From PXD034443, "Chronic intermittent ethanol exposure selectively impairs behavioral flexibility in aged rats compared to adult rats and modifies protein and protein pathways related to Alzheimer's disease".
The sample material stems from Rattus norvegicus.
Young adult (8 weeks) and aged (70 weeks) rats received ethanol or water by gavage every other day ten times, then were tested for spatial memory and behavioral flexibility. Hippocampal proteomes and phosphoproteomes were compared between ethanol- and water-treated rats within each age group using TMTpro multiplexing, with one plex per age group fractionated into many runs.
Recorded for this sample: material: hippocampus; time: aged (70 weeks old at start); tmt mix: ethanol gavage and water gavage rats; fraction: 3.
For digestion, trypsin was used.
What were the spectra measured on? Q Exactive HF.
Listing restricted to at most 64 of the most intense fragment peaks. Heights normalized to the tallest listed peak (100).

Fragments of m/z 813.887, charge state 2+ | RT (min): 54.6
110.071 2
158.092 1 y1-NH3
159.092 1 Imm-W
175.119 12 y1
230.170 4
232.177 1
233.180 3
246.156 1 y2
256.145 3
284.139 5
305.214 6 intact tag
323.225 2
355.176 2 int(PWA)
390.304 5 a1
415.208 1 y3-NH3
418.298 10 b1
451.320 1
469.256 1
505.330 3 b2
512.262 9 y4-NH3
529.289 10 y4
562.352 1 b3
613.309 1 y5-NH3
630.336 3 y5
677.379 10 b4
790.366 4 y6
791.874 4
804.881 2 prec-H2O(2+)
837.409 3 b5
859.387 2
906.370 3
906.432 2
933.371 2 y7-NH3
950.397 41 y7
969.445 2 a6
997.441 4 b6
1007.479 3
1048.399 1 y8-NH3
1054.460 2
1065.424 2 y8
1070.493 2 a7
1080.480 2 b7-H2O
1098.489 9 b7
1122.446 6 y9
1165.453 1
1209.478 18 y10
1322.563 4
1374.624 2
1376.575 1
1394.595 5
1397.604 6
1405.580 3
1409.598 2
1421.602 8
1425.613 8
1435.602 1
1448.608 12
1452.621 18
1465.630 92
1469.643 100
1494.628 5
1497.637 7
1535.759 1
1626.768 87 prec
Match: [TMTpro]-LSGDC[Carbamidomethyl]C[Carbamidomethyl]TPWAR (0.99)
Chemical formula: C62[13C]7H108N18[15N]2O21S2 | Calculated mass: 1625.7615 Da | Intensity explained: 45% | Bond coverage: 9 of 10 | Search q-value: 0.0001 | Observed mass: 1625.759 Da | Order not shown by the fragments: P8-W9